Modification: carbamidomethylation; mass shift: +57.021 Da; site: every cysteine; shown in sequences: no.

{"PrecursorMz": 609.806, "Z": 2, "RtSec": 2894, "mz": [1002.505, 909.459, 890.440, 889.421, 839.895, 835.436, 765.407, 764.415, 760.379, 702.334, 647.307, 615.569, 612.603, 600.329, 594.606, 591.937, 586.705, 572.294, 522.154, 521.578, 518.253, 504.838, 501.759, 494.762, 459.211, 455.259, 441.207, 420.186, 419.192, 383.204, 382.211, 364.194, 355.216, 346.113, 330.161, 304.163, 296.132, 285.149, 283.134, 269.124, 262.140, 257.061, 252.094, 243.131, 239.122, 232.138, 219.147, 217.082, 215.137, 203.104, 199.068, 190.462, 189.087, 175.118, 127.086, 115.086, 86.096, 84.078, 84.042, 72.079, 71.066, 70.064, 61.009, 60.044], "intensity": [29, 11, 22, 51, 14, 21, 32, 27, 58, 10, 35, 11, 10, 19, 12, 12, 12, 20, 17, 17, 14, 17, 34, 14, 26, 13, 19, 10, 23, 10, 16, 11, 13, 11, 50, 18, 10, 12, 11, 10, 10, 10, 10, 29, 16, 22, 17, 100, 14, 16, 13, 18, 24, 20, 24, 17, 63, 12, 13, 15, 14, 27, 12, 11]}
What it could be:
  SELELEVDER | 90%
Matched intensity: 51%
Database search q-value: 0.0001
Order taken from the database: S1-E2
Interpreted peaks: a1 = 60.044; imm(V) = 72.079; imm(L/I) = 86.096; y1 = 175.118; a2 = 189.087; b2-H2O = 199.068; EL-CO internal = 215.137; b2 = 217.082; EL internal = 243.131; y2 = 304.163; b3 = 330.161; y3 = 419.192; b4-H2O = 441.207; b4 = 459.211; y8++ = 501.759; y4 = 518.253; b5 = 572.294; y5 = 647.307; y6 = 760.379; y7 = 889.421; y8 = 1002.505

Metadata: Taxon: Haloferax mediterranei ATCC 33500. Sample conditions: strain: R-4 (ATCC 33500); material: membrane fraction (detergent micelles); genotype: wild type; treatment: anaerobic with 50 mM nitrate (denitrifying); time: 6 days anaerobic incubation; medium: 20% salt water with 0.5% yeast extract; extract: Triton X-100 solubilised membrane proteins; method: reversed-phase peptide LC, positive ESI QTOF, Auto MS/MS. Proteolytic enzyme: trypsin. These are CID spectra.